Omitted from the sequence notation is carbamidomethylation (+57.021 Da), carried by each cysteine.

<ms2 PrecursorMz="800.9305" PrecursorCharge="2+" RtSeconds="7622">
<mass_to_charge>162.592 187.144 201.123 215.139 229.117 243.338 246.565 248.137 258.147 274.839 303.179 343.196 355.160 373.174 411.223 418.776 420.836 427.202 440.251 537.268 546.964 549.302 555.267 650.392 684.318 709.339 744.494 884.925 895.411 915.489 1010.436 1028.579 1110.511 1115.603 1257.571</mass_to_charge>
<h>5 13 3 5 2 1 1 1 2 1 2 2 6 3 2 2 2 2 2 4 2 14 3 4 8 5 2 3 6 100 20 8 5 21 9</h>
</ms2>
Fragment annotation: 201.123 is a2+, 229.117 is b2+, 258.147 is a3+, 303.179 is y2+, 355.160 is b4-H2O+, 373.174 is b4+, 549.302 is y10-H2O++, 555.267 is b6-H2O+, 915.489 is y8+, 1028.579 is y9+, 1115.603 is y10+
Match: DLGSLSLPVSLSEQR - strong, 90%
Modifications: none
Elemental formula: C68H117N19O25
Theoretical neutral mass: 1599.8468 Da
Mass error: -0.2 ppm
Share of listed intensity explained: 60%
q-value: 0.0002
Order taken from the database: D1-L2, G3-S4, P8-E13, Q14-R15
Probably co-isolated: TIQFVDWCPTGFK/2 at m/z 799.89, with 215.139 is b2+, 343.196 is b3+, 709.339 is y6+, 895.411 is y7+, 1010.436 is y8+

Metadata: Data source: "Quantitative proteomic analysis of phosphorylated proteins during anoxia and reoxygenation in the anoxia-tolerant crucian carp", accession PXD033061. Sample source (organism): Carassius carassius. The study asks how protein phosphorylation in the brain and liver of the anoxia-tolerant crucian carp changes during anoxia and reoxygenation. Fish were kept 5 days in normoxia, 5 days in anoxia, or 5 days in anoxia followed by 1 day of reoxygenation, and phosphopeptides were quantified label-free. This deposit holds only brain runs. The protease here was trypsin. The experiment used Q Exactive as its mass spectrometer.